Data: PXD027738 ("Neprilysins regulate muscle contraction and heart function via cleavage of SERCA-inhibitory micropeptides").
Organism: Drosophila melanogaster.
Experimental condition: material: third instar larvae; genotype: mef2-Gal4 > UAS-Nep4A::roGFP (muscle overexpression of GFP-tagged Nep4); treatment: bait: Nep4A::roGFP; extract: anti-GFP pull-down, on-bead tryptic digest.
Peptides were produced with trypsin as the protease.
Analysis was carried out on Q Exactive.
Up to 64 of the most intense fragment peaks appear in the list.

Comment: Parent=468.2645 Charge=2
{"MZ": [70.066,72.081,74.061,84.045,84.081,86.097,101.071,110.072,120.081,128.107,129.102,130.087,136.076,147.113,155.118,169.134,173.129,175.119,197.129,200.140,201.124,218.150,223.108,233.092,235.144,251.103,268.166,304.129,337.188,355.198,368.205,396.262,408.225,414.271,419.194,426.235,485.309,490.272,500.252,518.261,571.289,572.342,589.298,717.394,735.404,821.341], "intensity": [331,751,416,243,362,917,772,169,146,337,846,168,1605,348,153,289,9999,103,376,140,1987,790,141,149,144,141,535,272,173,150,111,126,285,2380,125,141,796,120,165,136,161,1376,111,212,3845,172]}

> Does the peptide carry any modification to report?
No.

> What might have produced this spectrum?
TVYSAPVAK (high, 99%)

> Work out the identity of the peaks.
y1 147.113
y2 218.150
y4 414.271
y5 485.309
y6 572.342
y7 735.404
y7++ 368.205
b2 201.124
y1-H2O 129.102
y1-NH3 130.087
y2-H2O 200.140
y4-H2O 396.262
y7-H2O 717.394
a1 74.061
a2 173.129
int PV-CO 169.134
int PV 197.129
int YS-CO 223.108
int YS-H2O 233.092
int YS 251.103
int APV 268.166
int SAPV 355.198
int YSAP 419.194
immonium P 70.066
immonium V 72.081
immonium K-NH3 84.081
immonium Y 136.076

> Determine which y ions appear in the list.
y1, y2, y4, y5, y6 and y7.

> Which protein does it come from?
Uncharacterized protein (Dmel\CG8543, Q9VS75), residues 117 to 125.

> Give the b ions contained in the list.
b2.